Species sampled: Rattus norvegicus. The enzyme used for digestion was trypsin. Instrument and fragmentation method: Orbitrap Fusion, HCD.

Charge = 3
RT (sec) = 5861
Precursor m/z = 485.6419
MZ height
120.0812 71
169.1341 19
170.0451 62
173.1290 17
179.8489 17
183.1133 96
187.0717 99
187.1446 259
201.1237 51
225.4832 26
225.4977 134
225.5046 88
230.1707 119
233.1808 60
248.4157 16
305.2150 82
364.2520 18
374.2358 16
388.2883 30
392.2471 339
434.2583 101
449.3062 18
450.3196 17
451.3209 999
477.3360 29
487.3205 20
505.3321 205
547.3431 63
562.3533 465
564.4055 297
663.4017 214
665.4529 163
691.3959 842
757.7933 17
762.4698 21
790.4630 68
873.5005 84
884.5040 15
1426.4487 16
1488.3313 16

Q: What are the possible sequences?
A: {"(+304.21)-SIGEVTLK(+304.21)": 0.99}

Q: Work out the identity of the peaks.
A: 173.1290 VT-CO internal | 183.1133 VT-H2O internal | 187.0717 GE internal | 201.1237 VT internal | 305.2150 whole tag | 364.2520 a1 | 392.2471 b1 | 451.3209 y1 | 477.3360 a2 | 487.3205 b2-H2O | 505.3321 b2 | 562.3533 b3 | 564.4055 y2 | 663.4017 a4 | 665.4529 y3 | 691.3959 b4 | 762.4698 a5 | 790.4630 b5 | 873.5005 b6-H2O

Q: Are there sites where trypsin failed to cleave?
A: There are none.

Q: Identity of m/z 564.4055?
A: That's y2 at m/z 564.4055, in other words the last 2 residues (LK), charge 1+.

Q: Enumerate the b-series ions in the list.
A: b1, b2, b3, b4 and b5.

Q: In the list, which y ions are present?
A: y1, y2 and y3.